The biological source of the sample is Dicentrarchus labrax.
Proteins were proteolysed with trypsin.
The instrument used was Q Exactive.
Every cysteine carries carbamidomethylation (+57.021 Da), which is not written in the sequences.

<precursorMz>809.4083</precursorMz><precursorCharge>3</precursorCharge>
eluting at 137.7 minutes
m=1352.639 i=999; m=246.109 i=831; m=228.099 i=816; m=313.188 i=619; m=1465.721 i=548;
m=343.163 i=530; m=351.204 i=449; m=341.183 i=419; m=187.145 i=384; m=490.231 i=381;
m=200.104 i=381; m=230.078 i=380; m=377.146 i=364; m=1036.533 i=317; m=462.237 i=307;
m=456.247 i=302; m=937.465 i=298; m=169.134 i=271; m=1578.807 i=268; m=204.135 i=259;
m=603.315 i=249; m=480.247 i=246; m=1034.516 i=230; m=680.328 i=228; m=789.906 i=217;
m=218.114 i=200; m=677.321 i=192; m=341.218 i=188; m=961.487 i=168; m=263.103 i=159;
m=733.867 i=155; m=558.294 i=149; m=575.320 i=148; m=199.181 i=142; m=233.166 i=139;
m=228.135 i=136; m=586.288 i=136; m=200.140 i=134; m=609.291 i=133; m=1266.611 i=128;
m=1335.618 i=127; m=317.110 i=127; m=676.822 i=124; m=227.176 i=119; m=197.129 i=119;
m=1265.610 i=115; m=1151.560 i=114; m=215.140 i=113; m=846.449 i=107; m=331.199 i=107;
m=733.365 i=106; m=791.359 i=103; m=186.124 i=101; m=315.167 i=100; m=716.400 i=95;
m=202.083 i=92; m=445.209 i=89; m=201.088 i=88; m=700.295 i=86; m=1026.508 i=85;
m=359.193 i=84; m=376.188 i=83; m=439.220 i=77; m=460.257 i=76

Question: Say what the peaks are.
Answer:
ion	m/z
y2	204.135
y3	351.204
y4	480.247
y5	609.291
y6	680.328
y8	937.465
y9	1036.533
y10	1151.560
y11	1265.610
y12	1352.639
y12(2+)	676.822
y13	1465.721
y13(2+)	733.365
y14	1578.807
y14(2+)	789.906
y15(2+)	846.449
y18(2+)	1034.516
b3	246.109
b4	359.193
y2-H2O	186.124
y4-H2O	462.237
y7-H2O	791.359
y12-NH3	1335.618
b3-H2O	228.099
b4-H2O	341.183
a3	218.114
a4	331.199
internal TI-CO	187.145
internal TI-H2O	197.129
internal LL-CO	199.181
internal NL-CO	200.140
internal EA	201.088
internal SN	202.083
internal TI	215.140
internal LL	227.176
internal NL	228.135
internal DN	230.078
internal FD	263.103
internal ISN	315.167
internal SND	317.110
internal NLL	341.218
internal DNL	343.163
internal IFD	376.188
internal FDN	377.146
internal DNLL	456.247
internal IFDN	490.231
y12(2+) 13C	677.321
y13(2+) 13C	733.867
y11 13C	1266.611

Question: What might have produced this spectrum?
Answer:
- SGTIFDNLLISNDVKEAEEFGK (very strong)